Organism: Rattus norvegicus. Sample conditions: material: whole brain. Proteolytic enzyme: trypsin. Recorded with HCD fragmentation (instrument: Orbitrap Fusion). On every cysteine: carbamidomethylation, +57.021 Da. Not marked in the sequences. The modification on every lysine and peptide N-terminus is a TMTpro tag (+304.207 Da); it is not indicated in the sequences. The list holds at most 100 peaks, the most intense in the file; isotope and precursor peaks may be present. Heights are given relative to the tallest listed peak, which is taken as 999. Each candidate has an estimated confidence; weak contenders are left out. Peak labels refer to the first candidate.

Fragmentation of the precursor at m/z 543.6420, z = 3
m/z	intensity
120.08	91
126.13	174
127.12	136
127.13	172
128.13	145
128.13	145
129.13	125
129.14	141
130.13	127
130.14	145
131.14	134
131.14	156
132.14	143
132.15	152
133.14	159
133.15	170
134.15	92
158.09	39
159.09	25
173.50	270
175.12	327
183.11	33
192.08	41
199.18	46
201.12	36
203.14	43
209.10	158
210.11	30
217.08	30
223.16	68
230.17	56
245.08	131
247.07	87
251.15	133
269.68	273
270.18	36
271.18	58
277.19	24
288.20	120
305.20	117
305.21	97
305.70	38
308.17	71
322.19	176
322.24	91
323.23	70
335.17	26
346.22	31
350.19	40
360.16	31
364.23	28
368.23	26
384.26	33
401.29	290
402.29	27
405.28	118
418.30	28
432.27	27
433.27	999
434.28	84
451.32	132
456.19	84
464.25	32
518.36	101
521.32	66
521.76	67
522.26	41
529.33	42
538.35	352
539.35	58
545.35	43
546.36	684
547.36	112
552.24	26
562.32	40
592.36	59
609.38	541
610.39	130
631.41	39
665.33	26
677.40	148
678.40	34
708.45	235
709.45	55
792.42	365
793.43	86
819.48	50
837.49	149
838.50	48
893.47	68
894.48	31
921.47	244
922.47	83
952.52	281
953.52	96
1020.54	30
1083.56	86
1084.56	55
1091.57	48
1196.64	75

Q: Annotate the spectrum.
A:
- y1, 175.12
- y2, 288.20
- y3, 401.29
- y4, 538.35
- y4++, 269.68
- y5, 609.38
- y5++, 305.20
- y6, 708.45
- y7, 837.49
- y8, 952.52
- y9, 1083.56
- y10, 1196.64
- b1, 433.27
- b2, 546.36
- b3, 677.40
- b4, 792.42
- b5, 921.47
- b6, 1020.54
- b7, 1091.57
- y1-NH3, 158.09
- y2-NH3, 271.18
- y3-NH3, 384.26
- y4-NH3, 521.32
- y5-NH3, 592.36
- y7-H2O, 819.48
- b2-NH3, 529.33
- a1, 405.28
- a2, 518.36
- a5, 893.47
- internal AH, 209.10
- internal DE-CO, 217.08
- internal HL-CO, 223.16
- internal DE, 245.08
- internal MD, 247.07
- internal HL, 251.15
- internal VAH, 308.17
- internal AHL, 322.19
- internal LMD, 360.16
- internal HLL, 364.23
- tag ion, 305.21
- tag reporter, 126.13
- tag reporter, 127.12
- tag reporter, 127.13
- tag reporter, 128.13
- tag reporter, 128.13
- tag reporter, 129.13
- tag reporter, 129.14
- tag reporter, 130.13
- tag reporter, 130.14
- tag reporter, 131.14
- tag reporter, 131.14
- tag reporter, 132.14
- tag reporter, 132.15
- tag reporter, 133.14
- tag reporter, 133.15
- tag reporter, 134.15
- internal AH isotope, 210.11
- y4++ isotope, 270.18
- y5++ isotope, 305.70
- y3 isotope, 402.29
- b1 isotope, 434.28
- y4 isotope, 539.35
- b2 isotope, 547.36
- y5 isotope, 610.39
- b3 isotope, 678.40
- y6 isotope, 709.45
- b4 isotope, 793.43
- y7 isotope, 838.50
- a5 isotope, 894.48
- b5 isotope, 922.47
- y8 isotope, 953.52
- y9 isotope, 1084.56

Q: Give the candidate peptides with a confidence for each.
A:
#1 QLMDEVAHLLR - 0.99

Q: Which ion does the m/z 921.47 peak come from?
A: At m/z 921.47: b5, corresponding to the first 5 residues (QLMDE), charge 1+.